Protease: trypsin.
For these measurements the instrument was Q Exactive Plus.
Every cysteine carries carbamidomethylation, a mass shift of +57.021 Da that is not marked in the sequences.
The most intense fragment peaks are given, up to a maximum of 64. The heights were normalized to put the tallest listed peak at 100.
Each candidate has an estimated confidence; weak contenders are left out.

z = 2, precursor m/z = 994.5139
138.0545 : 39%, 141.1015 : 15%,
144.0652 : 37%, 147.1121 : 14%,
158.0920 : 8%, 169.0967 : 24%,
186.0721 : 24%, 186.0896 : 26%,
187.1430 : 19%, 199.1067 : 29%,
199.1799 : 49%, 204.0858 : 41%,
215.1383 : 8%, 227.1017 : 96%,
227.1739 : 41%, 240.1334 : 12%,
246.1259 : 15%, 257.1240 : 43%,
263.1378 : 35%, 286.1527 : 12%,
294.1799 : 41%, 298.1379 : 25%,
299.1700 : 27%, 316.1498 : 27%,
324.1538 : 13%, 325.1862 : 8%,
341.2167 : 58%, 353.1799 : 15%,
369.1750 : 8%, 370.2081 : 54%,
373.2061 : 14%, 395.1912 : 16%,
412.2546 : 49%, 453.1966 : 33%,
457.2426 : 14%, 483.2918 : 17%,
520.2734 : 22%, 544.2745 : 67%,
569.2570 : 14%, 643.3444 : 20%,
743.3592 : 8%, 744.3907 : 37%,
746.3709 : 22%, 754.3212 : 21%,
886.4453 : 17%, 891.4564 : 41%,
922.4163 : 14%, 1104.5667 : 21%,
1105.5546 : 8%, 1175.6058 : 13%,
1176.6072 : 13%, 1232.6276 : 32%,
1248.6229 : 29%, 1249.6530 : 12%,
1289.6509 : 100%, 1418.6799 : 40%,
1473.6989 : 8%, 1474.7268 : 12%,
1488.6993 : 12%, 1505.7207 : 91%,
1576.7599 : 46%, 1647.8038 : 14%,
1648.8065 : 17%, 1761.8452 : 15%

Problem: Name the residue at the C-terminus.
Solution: Lysine [K].

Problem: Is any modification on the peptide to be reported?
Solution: No, nothing to report.

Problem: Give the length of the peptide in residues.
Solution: 19 amino acid residues.

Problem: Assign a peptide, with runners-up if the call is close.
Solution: IINAASEGGANVFTVSYFK, 99%

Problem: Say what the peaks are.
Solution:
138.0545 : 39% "?", 141.1015 : 15% "?",
144.0652 : 37% "?", 147.1121 : 14% "y1",
158.0920 : 8% "?", 169.0967 : 24% "?",
186.0721 : 24% "?", 186.0896 : 26% "?",
187.1430 : 19% "?", 199.1067 : 29% "?",
199.1799 : 49% "a2", 204.0858 : 41% "?",
215.1383 : 8% "?", 227.1017 : 96% "?",
227.1739 : 41% "b2", 240.1334 : 12% "?",
246.1259 : 15% "?", 257.1240 : 43% "int NAA",
263.1378 : 35% "?", 286.1527 : 12% "?",
294.1799 : 41% "y2", 298.1379 : 25% "?",
299.1700 : 27% "int INA", 316.1498 : 27% "?",
324.1538 : 13% "?", 325.1862 : 8% "?",
341.2167 : 58% "b3", 353.1799 : 15% "?",
369.1750 : 8% "?", 370.2081 : 54% "int INAA",
373.2061 : 14% "?", 395.1912 : 16% "?",
412.2546 : 49% "b4", 453.1966 : 33% "?",
457.2426 : 14% "y3", 483.2918 : 17% "b5",
520.2734 : 22% "?", 544.2745 : 67% "y4",
569.2570 : 14% "?", 643.3444 : 20% "y5",
743.3592 : 8% "?", 744.3907 : 37% "y6",
746.3709 : 22% "?", 754.3212 : 21% "?",
886.4453 : 17% "?", 891.4564 : 41% "y7",
922.4163 : 14% "?", 1104.5667 : 21% "y9",
1105.5546 : 8% "?", 1175.6058 : 13% "y10",
1176.6072 : 13% "y10 M+1", 1232.6276 : 32% "y11",
1248.6229 : 29% "?", 1249.6530 : 12% "?",
1289.6509 : 100% "y12", 1418.6799 : 40% "y13",
1473.6989 : 8% "?", 1474.7268 : 12% "?",
1488.6993 : 12% "y14-NH3", 1505.7207 : 91% "y14",
1576.7599 : 46% "y15", 1647.8038 : 14% "y16",
1648.8065 : 17% "y16 M+1", 1761.8452 : 15% "y17"

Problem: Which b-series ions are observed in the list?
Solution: b2, b3, b4 and b5.

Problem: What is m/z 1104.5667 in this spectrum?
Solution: The m/z 1104.5667 peak is y9, meaning the last 9 residues (NVFTVSYFK), charge 1+.

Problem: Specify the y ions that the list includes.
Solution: y1, y2, y3, y4, y5, y6, y7, y9, y10, y11, y12, y13, y14, y15, y16 and y17.